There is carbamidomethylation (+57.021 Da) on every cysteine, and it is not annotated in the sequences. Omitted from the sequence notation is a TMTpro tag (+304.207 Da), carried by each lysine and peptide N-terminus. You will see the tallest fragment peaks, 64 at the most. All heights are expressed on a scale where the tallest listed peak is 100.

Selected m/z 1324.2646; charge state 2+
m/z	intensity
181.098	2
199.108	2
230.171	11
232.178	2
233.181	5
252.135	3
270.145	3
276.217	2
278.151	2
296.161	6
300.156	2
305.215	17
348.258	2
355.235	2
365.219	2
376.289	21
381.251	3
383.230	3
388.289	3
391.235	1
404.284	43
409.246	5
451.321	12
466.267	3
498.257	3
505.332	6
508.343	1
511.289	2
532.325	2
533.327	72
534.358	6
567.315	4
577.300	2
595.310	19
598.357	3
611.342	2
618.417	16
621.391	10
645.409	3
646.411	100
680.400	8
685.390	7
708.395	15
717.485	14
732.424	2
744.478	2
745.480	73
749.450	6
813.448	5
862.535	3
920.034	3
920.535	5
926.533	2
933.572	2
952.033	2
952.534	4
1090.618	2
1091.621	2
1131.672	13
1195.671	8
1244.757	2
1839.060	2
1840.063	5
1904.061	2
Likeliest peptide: VELVPPTLGEIPTAIQSM[+15.9949]K (confidence 99%)
PTMs: oxidation on M18 | Chemical formula: C107[13C]14H205N23[15N]4O35S | Calculated monoisotopic mass: 2646.5163 Da | Error: -0.6 ppm | Explained intensity: 86% | Backbone bonds with an ion: 10 of 18 | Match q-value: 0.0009 | Protein: ATP synthase F(0) complex subunit g, mitochondrial (Atp5mg, Q6PDU7) | Taxon: Rattus norvegicus | Residues whose order the peaks leave open: P5-I11, P12-A14
Interpreted peaks:
int(PT-H2O) 181.098
int(PT) 199.108
int(PTA-H2O) 252.135
int(PTA) 270.145
int(PPT-H2O) 278.151
int(PPT) 296.161
int(LGE) 300.156
whole tag 305.215
a1 376.289
int(IPTA) 383.230
b1 404.284
int(PPTL) 409.246
y1 451.321
int(PPTLG) 466.267
int(PTLGE) 498.257
a2 505.332
int(PTAIQ) 511.289
b2 533.327
y2-CH4SO 534.358
int(PPTLGE) 595.310
y2 598.357
int(PTLGEI) 611.342
a3 618.417
y3-CH4SO 621.391
b3 646.411
y3 685.390
a4 717.485
b4 745.480
y4-CH4SO 749.450
y4 813.448
y5-CH4SO 862.535
y15-CH4SO(2+) 920.034
y15-CH4SO(2+) isotope 920.535
y5 926.533
y6-CH4SO 933.572
y15(2+) 952.033
y8-CH4SO 1131.672
y8 1195.671
y9-CH4SO 1244.757
y15-CH4SO 1839.060
y15-CH4SO isotope 1840.063

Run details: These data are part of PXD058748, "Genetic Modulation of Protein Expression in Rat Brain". Sample organism: Rattus norvegicus. Experimental condition: material: whole brain. The digesting enzyme was trypsin. Instrument: Orbitrap Fusion; fragmentation: HCD.